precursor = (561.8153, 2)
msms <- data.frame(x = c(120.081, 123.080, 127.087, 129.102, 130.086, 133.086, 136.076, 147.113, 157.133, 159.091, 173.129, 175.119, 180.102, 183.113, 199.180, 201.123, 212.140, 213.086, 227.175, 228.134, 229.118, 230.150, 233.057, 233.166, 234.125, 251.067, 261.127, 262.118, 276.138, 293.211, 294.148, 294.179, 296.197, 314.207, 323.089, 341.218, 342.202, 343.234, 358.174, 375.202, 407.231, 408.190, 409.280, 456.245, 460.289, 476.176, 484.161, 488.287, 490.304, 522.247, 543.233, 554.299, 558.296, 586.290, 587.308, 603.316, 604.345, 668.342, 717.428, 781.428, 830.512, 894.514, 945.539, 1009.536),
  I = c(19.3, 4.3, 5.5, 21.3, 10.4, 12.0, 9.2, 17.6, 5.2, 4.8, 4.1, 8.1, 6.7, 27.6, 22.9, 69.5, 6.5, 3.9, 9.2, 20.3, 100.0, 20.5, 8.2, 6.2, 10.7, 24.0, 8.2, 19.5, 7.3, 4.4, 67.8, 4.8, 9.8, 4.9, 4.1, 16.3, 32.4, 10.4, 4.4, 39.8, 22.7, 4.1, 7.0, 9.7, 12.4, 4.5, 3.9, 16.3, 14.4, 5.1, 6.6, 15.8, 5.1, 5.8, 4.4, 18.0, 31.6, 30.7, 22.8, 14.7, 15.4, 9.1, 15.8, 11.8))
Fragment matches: 147.113 [y1 +K]; 294.148 [y2 +M(ox)]; 407.231 [y3 +I]; 554.299 [y4 +F]; 668.342 [y5 +N]; 781.428 [y6 +L]; 894.514 [y7 +L]; 1009.536 [y8 +D]; 229.118 [b2 +ID]; 342.202 [b3 +L]; 129.102 [y1-H2O]; 130.086 [y1-NH3]; 230.150 [y2-CH4SO]; 276.138 [y2-H2O]; 343.234 [y3-CH4SO]; 490.304 [y4-CH4SO]; 604.345 [y5-CH4SO]; 717.428 [y6-CH4SO]; 830.512 [y7-CH4SO]; 945.539 [y8-CH4SO]; 201.123 [a2]; 314.207 [a3]; 199.180 [internal LL-CO]; 227.175 [internal LL]; 228.134 [internal LN]; 234.125 [internal NF-CO]; 261.127 [internal IM(ox)]; 262.118 [internal NF]; 341.218 [internal LLN]; 375.202 [internal LNF]; 456.245 [internal DLLN]; 488.287 [internal LLNF]; 120.081 [immonium F]
Suggested sequence: IDLLNFIM(ox)K (prob. 0.99)
Modified residues: oxidation on M8; Monoisotopic mass: 1121.6155 Da; Intensity explained: 76%; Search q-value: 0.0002; Residues the ladder does not order: none

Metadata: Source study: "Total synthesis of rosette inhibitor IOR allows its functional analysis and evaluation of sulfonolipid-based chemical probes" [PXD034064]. Digestion of the proteins employed trypsin.